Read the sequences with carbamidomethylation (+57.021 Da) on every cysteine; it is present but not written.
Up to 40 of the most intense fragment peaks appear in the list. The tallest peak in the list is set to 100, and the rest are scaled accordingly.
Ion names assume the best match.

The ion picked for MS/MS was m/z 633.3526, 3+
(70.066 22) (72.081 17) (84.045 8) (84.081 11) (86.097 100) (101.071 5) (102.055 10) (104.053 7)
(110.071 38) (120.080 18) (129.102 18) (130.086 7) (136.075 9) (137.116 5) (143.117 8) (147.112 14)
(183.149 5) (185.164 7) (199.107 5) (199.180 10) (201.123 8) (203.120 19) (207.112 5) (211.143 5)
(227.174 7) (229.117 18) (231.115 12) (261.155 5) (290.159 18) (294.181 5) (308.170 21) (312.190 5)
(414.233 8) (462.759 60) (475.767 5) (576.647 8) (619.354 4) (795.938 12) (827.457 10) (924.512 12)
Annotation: 147.112 y1, 475.767 y8^2+, 795.938 y14^2+, 576.647 y15^3+, 308.170 b3, 619.354 b6, 129.102 y1-H2O, 130.086 y1-NH3, 290.159 b3-H2O, 143.117 a2, 199.107 internal PT, 199.180 internal II-CO, 201.123 internal IS, 227.174 internal II, 294.181 internal PTI-H2O, 312.190 internal PTI, 70.066 P immonium, 84.045 E-H2O immonium, 84.081 K-NH3 immonium, 86.097 L/I immonium, 101.071 Q immonium, 102.055 E immonium, 110.071 H immonium, 120.080 F immonium
First choice: GIHPTIISESFQKALEK - strong
PTMs: none
Molecular formula: C86H140N22O26
Precursor error: +2.7 ppm
Matched intensity: 64%
Backbone bonds with an ion: 5 of 16
Source protein: T-complex protein 1 subunit delta (CCT4, P50991)
Protein positions: 127-143
Species: Homo sapiens
Residues the ladder does not order: G1-I2, P4-I6, I7-E9, S10-E16

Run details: Sample organism: Homo sapiens. Protease used: trypsin. Ion dissociation was performed by HCD.